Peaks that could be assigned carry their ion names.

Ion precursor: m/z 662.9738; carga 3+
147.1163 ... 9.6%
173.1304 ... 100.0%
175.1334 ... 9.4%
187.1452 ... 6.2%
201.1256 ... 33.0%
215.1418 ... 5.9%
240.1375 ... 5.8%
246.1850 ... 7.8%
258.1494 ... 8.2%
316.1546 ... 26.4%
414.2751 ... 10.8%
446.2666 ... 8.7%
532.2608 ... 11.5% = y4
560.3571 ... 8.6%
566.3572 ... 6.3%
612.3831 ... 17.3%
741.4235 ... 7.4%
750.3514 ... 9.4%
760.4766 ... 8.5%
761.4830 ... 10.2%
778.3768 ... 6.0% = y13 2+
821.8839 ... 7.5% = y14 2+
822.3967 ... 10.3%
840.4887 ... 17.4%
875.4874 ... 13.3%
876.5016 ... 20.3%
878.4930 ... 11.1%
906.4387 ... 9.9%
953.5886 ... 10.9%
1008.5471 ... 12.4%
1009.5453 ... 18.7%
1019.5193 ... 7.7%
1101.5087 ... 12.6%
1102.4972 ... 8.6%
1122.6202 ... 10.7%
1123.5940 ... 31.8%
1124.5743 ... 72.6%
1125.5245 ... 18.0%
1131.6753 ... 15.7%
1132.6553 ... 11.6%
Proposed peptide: AGSESAVFHGFFSMPEMR
Reliability: weak
Neutral mass: 1985.900 Da

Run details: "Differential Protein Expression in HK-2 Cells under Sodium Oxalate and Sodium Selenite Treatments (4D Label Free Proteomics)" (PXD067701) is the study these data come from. The biological source of the sample is Homo sapiens. Conditions of this sample: strain: HK-2; material: cells. Proteolysis: trypsin. Setup: Q Exactive, HCD.